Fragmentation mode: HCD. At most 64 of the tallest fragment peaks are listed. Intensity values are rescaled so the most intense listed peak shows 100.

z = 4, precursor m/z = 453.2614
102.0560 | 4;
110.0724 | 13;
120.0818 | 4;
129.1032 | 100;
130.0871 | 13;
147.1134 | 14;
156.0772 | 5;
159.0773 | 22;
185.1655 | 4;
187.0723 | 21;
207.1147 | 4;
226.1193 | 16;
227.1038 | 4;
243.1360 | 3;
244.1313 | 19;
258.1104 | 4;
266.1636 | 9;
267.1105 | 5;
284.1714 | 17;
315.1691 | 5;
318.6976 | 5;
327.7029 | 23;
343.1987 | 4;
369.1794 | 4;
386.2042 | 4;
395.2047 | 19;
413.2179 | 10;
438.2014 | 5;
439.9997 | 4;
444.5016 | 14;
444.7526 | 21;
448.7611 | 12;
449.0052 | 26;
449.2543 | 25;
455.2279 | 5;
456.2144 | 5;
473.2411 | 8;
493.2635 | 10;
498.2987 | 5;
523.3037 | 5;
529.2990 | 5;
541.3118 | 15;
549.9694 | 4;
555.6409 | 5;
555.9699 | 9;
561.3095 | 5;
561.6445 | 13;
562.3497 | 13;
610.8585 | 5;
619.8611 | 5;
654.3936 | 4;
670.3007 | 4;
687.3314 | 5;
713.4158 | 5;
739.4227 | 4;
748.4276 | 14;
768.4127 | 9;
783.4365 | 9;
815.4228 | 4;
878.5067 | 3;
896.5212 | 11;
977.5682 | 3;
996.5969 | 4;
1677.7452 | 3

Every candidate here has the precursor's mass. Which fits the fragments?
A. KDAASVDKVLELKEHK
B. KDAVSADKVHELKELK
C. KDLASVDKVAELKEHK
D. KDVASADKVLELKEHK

Answer: A, KDAASVDKVLELKEHK.

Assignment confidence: very strong
Matched peaks: 102.0560 imm. E; 110.0724 imm. H; 129.1032 y1-H2O; 130.0871 y1-NH3; 147.1134 y1; 159.0773 int(AS); 187.0723 int(DA); 207.1147 y3 2+; 226.1193 b2-H2O; 227.1038 b2-NH3; 243.1360 int(LE); 244.1313 b2; 258.1104 int(DAA); 266.1636 y2-H2O; 267.1105 int(EH); 284.1714 y2; 315.1691 b3; 318.6976 y5-H2O 2+; 327.7029 y5 2+; 343.1987 b10 3+; 369.1794 b4-NH3; 386.2042 b4; 395.2047 y3-H2O; 413.2179 y3; 448.7611 y7 2+; 449.0052 p-NH3 4+; 449.2543 p-NH3 4+ iso1; 455.2279 b5-H2O; 456.2144 b5-NH3; 473.2411 b5; 498.2987 y8 2+; 523.3037 y4-H2O; 541.3118 y4; 561.3095 y15 3+; 562.3497 y9 2+; 610.8585 y10-H2O 2+; 619.8611 y10 2+; 654.3936 y5; 670.3007 b7-NH3; 687.3314 b7; 739.4227 y13-H2O 2+; 748.4276 y13 2+; 783.4365 y6; 815.4228 b8; 878.5067 y7-H2O; 896.5212 y7; 977.5682 y8-H2O